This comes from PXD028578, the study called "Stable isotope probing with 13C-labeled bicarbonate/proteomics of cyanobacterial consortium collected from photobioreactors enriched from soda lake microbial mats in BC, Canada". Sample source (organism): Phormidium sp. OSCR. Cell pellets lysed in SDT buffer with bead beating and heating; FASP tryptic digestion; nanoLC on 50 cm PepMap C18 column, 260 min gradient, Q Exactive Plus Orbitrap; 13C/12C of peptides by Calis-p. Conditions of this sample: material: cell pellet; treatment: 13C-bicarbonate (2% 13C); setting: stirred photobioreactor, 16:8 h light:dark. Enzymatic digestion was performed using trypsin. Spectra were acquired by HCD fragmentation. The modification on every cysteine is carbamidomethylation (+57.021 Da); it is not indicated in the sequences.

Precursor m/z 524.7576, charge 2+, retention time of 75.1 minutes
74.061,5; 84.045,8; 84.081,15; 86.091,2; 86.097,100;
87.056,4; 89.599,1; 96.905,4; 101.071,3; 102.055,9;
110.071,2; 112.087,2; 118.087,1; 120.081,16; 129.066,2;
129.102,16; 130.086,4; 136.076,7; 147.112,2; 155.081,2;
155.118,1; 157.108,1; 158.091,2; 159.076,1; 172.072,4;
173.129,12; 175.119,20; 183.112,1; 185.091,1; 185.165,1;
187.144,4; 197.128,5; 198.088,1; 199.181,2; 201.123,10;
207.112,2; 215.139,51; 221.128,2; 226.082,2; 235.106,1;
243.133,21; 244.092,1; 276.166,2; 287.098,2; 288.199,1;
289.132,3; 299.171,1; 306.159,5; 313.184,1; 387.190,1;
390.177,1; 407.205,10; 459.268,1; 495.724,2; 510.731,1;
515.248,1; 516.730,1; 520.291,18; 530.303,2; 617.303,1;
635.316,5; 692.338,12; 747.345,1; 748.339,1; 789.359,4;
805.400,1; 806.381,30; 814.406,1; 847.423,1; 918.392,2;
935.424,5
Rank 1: LENGDITMR
Reliability: confident
PTMs: none
Formula: C42H73N13O16S
Calculated mass: 1047.5019 Da
Error: -1.2 ppm
Source protein: Phycobiliprotein ApcE (Osc7112_1820, K9VFL6)
Residues: 597-605
Order not shown by the fragments: none
Fragment ions:
175.119  y1
306.159  y2
407.205  y3
520.291  y4
635.316  y5
692.338  y6
806.381  y7
935.424  y8
243.133  b2
157.108  y1-H2O
158.091  y1-NH3
289.132  y2-NH3
390.177  y3-NH3
617.303  y5-H2O
789.359  y7-NH3
918.392  y8-NH3
215.139  a2
172.072  int(NG)
226.082  int(EN-H2O)
244.092  int(EN)
287.098  int(NGD)
74.061  imm(T)
84.045  imm(E-H2O)
86.097  imm(L/I)
87.056  imm(N)
102.055  imm(E)
112.087  imm(R-NH3)